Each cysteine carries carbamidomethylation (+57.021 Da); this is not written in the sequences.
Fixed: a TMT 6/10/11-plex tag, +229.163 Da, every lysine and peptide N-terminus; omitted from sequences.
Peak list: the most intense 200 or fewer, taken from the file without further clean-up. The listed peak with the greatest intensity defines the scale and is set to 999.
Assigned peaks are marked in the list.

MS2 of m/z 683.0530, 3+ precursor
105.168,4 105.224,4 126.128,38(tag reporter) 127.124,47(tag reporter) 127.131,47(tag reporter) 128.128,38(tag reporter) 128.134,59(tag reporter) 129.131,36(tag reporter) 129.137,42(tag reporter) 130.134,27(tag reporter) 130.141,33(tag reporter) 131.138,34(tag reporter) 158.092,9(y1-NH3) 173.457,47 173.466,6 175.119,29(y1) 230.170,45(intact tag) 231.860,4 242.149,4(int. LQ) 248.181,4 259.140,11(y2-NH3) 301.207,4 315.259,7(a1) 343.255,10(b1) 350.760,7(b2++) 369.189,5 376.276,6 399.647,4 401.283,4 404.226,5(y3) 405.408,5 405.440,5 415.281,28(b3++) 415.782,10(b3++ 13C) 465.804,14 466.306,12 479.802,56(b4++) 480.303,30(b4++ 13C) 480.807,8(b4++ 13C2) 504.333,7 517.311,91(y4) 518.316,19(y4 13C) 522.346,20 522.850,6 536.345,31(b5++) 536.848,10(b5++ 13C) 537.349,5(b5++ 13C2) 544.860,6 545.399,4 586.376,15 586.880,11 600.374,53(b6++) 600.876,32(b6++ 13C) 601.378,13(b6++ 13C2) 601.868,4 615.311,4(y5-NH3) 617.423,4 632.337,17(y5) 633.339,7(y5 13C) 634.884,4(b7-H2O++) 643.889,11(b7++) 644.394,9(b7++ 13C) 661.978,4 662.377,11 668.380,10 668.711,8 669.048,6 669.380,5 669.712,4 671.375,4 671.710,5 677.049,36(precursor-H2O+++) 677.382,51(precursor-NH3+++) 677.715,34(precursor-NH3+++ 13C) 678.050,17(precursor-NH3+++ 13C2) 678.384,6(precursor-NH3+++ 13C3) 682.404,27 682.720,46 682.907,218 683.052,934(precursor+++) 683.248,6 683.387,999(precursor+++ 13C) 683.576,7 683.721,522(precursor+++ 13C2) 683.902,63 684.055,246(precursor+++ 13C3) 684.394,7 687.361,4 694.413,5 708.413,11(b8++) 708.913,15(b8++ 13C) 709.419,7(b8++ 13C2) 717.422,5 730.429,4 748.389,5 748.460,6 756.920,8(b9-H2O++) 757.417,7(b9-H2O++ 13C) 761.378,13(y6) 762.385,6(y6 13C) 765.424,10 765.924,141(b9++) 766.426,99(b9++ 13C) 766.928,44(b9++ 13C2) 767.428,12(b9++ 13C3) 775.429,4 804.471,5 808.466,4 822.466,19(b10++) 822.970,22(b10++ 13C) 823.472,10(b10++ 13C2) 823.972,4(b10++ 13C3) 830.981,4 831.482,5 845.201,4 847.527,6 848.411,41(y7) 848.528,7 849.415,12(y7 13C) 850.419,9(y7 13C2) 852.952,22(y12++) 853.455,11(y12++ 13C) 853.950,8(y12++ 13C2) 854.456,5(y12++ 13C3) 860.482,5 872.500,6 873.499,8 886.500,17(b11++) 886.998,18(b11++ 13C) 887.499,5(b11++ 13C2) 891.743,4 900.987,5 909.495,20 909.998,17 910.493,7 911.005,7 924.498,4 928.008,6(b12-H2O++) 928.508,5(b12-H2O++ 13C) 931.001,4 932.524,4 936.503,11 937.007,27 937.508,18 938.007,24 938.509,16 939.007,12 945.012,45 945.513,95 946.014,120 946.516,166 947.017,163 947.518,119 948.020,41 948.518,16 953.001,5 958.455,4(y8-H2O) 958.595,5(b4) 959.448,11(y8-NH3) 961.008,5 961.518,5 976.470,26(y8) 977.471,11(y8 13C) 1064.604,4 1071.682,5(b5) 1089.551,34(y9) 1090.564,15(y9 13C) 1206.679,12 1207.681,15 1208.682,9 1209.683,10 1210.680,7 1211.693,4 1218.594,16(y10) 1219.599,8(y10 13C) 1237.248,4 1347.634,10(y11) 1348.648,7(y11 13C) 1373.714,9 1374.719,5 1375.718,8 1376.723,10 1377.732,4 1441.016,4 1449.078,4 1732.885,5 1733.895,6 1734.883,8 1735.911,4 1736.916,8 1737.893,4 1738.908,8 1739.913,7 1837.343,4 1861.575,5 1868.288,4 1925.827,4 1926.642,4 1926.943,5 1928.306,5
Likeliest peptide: LKEELQSEDLQTR
Chance of being right: 99%
Formula: C82[13C]8H153N21[15N]2O30 | Theoretical neutral mass: 2046.1363 Da | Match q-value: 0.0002 | Protein match: Radial spoke head 14 homolog (RSPH14, Q9UHP6) | Residues: 31-43 | Order taken from the database: none

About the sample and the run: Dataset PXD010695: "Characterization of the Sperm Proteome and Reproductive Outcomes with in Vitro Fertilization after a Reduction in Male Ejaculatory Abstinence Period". Organism(s): Homo sapiens. Sample conditions: material: sperm from semen; clinical group: normal. Enzyme: trypsin. The spectra come from Orbitrap Fusion, and fragmentation was by HCD.